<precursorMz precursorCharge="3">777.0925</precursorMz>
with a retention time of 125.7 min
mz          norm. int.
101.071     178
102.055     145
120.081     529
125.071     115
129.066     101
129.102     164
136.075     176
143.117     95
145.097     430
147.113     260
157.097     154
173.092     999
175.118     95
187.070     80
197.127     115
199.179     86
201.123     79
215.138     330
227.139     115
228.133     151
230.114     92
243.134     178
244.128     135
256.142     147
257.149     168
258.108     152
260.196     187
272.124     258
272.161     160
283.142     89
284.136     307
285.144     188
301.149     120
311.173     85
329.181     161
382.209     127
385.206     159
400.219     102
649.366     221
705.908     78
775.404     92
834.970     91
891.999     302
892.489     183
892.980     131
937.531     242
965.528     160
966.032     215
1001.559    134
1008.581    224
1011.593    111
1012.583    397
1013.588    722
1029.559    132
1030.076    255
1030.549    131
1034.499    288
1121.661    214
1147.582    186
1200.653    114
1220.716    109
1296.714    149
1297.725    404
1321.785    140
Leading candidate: TAVGAFN[+0.9840]GAFATVLAHELGAAVIK [uncertain]
Observed mass: 2328.256 Da
Interpreted peaks: 147.113 y1; 260.196 y2; 937.531 y9; 1008.581 y10; 1121.661 y11; 1220.716 y12; 1321.785 y13; 891.999 y18 2+; 965.528 y19 2+; 1029.559 y21 2+; 173.092 b2; 272.161 b3; 329.181 b4; 400.219 b5; 129.102 y1-H2O; 311.173 b4-H2O; 382.209 b5-H2O; 145.097 a2; 228.133 int AVG; 102.055 imm. E; 120.081 imm. F; 966.032 y19 2+ isotope

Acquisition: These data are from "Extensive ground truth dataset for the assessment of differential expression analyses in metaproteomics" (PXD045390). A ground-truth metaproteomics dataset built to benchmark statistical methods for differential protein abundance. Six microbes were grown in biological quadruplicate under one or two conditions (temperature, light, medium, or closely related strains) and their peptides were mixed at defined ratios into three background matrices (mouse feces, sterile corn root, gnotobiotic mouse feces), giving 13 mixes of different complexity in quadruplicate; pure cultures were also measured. Proteins were digested with trypsin. MS/MS on Orbitrap Exploris 480, fragmentation by HCD.